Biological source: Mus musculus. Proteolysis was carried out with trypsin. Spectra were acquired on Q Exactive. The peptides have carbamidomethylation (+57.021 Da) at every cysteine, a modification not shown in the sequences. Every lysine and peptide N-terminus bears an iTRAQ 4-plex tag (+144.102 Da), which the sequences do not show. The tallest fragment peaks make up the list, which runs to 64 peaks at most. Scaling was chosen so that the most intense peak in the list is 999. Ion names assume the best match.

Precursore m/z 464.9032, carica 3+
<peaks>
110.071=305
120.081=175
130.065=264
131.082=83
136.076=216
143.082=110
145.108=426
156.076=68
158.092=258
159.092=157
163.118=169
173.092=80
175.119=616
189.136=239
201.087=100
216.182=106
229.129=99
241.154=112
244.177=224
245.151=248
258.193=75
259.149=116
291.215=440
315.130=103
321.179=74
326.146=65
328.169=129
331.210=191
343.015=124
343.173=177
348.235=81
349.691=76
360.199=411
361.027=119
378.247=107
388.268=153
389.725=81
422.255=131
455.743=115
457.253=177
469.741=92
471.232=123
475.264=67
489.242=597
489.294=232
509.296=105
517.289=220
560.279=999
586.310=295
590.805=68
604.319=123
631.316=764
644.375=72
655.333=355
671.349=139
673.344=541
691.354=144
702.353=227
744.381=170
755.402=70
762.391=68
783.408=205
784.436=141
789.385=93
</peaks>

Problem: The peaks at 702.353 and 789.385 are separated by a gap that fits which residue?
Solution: The peaks are 87.032 apart, matching serine (S) with residue mass 87.032.

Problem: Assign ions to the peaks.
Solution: 175.119: y1 | 360.199: y3 | 489.242: y4 | 560.279: y5 | 631.316: y6 | 702.353: y7 | 789.385: y8 | 244.177: b1 | 331.210: b2 | 517.289: b3 | 604.319: b4 | 691.354: b5 | 762.391: b6 | 158.092: y1-NH3 | 229.129: y2-NH3 | 343.173: y3-NH3 | 471.232: y4-H2O | 586.310: b4-H2O | 673.344: b5-H2O | 744.381: b6-H2O | 216.182: a1 | 489.294: a3 | 143.082: AA internal | 173.092: AE-CO internal | 201.087: AE internal | 315.130: AEN internal | 159.092: immonium W | 145.108: cleaved tag

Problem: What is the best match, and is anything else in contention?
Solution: VSWSSAAAENAR [near certain, 99%]

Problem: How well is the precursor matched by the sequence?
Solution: The m/z calculates to 464.9045, so the error is -2.7 ppm.

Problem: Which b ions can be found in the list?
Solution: b1, b2, b3, b4, b5 and b6.